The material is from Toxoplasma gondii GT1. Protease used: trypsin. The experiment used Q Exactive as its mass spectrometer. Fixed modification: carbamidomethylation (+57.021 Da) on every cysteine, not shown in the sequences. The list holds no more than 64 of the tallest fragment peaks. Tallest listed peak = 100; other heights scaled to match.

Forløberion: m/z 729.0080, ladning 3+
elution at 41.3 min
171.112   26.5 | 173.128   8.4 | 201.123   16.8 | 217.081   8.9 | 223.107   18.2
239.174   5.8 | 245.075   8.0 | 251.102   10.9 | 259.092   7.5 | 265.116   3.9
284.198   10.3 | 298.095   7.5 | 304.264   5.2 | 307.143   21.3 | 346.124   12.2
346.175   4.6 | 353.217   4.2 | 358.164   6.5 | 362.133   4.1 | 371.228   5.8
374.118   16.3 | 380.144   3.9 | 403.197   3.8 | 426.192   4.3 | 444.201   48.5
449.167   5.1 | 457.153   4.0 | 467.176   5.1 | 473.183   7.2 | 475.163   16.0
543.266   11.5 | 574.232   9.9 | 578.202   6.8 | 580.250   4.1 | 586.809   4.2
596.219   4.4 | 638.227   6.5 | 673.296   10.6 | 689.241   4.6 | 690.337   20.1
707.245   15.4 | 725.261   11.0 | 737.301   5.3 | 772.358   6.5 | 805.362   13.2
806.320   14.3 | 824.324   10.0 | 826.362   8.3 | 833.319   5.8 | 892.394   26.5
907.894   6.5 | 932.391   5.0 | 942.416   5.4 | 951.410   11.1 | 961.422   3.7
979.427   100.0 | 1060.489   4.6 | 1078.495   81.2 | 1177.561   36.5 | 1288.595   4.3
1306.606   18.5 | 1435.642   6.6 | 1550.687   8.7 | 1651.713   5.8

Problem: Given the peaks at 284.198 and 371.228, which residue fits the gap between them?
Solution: It works out to 87.030, which fits serine (S) (residue mass 87.032).

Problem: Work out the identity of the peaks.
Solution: 307.143: y2, 444.201: y3, 543.266: y4, 690.337: y5, 805.362: y6, 892.394: y7, 979.427: y8, 1078.495: y9, 1177.561: y10, 1306.606: y11, 1435.642: y12, 1550.687: y13, 1651.713: y14, 826.362: y14++, 907.894: y15++, 951.410: y16++, 171.112: b2, 284.198: b3, 371.228: b4, 426.192: y3-H2O, 961.422: y8-H2O, 1060.489: y9-H2O, 1288.595: y11-H2O, 353.217: b4-H2O, 173.128: internal-IS-CO, 201.123: internal-IS, 217.081: internal-TD, 223.107: internal-SY-CO, 245.075: internal-DE, 251.102: internal-SY, 259.092: internal-EE, 265.116: internal-YT, 298.095: internal-HC, 346.124: internal-TDE, 362.133: internal-YTD-H2O, 374.118: internal-DEE, 380.144: internal-YTD, 467.176: internal-SYTD, 473.183: internal-DEEV, 475.163: internal-TDEE

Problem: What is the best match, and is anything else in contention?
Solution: GIISYTDEEVVSSDFVHCK
Assignment confidence: 99%
Not ruled out: none found